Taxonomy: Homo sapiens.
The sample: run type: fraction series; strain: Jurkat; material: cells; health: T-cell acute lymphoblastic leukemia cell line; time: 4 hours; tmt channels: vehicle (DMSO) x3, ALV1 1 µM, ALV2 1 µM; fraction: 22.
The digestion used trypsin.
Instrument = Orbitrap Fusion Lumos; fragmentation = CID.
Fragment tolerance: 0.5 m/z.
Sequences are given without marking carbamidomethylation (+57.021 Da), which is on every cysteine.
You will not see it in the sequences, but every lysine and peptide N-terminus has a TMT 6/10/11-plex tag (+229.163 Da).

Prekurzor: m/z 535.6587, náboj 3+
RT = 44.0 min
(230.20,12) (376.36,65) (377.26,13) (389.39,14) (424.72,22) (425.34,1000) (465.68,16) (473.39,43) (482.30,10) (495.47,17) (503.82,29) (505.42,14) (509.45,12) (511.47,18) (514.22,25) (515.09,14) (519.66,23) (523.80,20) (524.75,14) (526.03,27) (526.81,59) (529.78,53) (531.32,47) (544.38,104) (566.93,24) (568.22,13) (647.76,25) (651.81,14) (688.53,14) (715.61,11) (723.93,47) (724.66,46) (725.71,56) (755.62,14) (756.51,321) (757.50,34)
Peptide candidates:
1. FKDPN[+0.9840]APK, probability 98%
Modified residues: deamidation on N5 | Elemental formula: C66[13C]12H124N13[15N]3O19 | Precursor mass error: +0.0 ppm | Explained intensity: 74% | Bond coverage: 4 of 7 | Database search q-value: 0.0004 | Measured neutral mass: 1603.954 Da | Stretches of unproven order: F1-D3, P4-N5
Peak labels:
mz,ion
376.36,y1
473.39,y2
544.38,y3
756.51,y5
425.34,b3 2+
531.32,b5 2+
566.93,b6 2+
529.78,precursor-H2O 3+
757.50,y5 isotope